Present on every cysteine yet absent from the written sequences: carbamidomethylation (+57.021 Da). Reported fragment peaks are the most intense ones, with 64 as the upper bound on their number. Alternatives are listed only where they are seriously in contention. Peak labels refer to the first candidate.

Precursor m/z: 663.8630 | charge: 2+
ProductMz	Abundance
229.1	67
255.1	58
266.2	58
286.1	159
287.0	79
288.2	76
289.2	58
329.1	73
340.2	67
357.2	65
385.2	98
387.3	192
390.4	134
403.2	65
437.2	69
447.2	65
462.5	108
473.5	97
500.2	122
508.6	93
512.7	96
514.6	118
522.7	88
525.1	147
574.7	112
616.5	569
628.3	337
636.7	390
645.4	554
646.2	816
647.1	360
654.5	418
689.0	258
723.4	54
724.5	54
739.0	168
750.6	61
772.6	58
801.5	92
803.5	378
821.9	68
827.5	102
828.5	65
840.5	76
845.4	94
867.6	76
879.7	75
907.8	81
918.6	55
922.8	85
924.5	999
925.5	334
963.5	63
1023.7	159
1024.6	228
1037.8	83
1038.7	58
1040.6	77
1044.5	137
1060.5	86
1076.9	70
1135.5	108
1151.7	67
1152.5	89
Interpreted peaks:
- 288.2: y2
- 387.3: y3
- 827.5: y7
- 924.5: y8
- 1023.7: y9
- 403.2: b3
- 500.2: b4
- 628.3: b5
- 1152.5: b10
- 286.1: b2-H2O
- 385.2: b3-H2O
- 1135.5: b10-NH3
- 654.5: parent-H2O 2+
- 828.5: y7 M+1
- 925.5: y8 M+1
Matches:
1) (ac)-NM(ox)VPQQALVIR | 0.60
2) anything else | 0.40

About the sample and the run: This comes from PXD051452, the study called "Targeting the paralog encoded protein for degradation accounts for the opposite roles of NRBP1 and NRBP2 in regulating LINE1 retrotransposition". The biological source of the sample is Homo sapiens. The digestion used trypsin. Fragment masses are of low resolution, good to about 0.5 m/z.